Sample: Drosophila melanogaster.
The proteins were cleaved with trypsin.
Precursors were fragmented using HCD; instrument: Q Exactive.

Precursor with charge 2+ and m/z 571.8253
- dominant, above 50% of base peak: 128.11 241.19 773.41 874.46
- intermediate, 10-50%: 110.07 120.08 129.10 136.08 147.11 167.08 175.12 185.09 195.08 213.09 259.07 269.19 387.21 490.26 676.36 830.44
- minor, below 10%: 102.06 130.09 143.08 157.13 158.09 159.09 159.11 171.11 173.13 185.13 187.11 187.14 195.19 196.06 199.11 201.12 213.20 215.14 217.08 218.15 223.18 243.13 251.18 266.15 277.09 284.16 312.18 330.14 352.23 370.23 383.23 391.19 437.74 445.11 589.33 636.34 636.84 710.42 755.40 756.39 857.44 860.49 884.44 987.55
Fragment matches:
* 102.06 = imm E
* 128.11 = a1
* 158.09 = y1-NH3
* 159.11 = internal-SV-CO
* 167.08 = internal-PS-H2O
* 171.11 = internal-TP-CO
* 175.12 = y1
* 185.09 = internal-PS
* 187.11 = internal-SV
* 187.14 = internal-IT-CO
* 199.11 = internal-TP
* 215.14 = internal-IT
* 217.08 = internal-SE
* 241.19 = a2
* 251.18 = b2-H2O
* 266.15 = internal-PSV-H2O
* 269.19 = b2
* 284.16 = internal-PSV
* 352.23 = b3-H2O
* 370.23 = b3
* 383.23 = internal-PSVV
* 387.21 = y7²⁺
* 391.19 = y3
* 437.74 = y8²⁺
* 490.26 = y4
* 589.33 = y5
* 676.36 = y6
* 755.40 = y7-H2O
* 756.39 = y7-NH3
* 773.41 = y7
* 857.44 = y8-NH3
* 874.46 = y8
* 987.55 = y9
Candidate: (ac)-LITPSVVSER
Match confidence: fair
Other possibilities: -
Precursor neutral mass: 1141.636 Da